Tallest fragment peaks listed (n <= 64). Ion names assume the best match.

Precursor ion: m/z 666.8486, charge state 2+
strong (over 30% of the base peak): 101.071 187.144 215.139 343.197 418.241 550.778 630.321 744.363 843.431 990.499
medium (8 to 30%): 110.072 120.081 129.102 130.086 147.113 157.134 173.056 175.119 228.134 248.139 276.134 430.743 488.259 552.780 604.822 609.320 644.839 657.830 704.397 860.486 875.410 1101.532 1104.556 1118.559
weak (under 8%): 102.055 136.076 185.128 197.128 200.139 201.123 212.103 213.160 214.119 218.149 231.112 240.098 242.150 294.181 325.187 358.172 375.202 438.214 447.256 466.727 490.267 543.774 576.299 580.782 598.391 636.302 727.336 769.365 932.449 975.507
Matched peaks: 175.119 is y1 | 418.241 is y4 | 630.321 is y6 | 744.363 is y7 | 843.431 is y8 | 990.499 is y9 | 1118.559 is y10 | 215.139 is b2 | 343.197 is b3 | 490.267 is b4 | 727.336 is y7-NH3 | 1101.532 is y10-NH3 | 550.778 is y10-H2O^2 | 197.128 is b2-H2O | 325.187 is b3-H2O | 187.144 is a2 | 173.056 is int DG | 212.103 is int NP | 214.119 is int VN | 242.150 is int IQ | 248.139 is int QF-CO | 276.134 is int QF | 375.202 is int QFV | 101.071 is imm. Q | 120.081 is imm. F
Top candidate: TIQFVNPDGSVR
Confidence: confident
Competing matches: none found
Chemical formula: C58H93N17O19 | Theoretical neutral mass: 1331.6834 Da | Share of listed intensity explained: 63% | Cleavages seen: 7 of 11 | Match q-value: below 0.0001 | From protein: Malate synthase (NEMVEDRAFT_v1g160432, A7RM90) | Species: Nematostella vectensis

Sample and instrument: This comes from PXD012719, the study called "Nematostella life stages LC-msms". Taxon: Nematostella vectensis. Digestion: trypsin. Fragmentation was carried out by HCD, with Q Exactive as the instrument.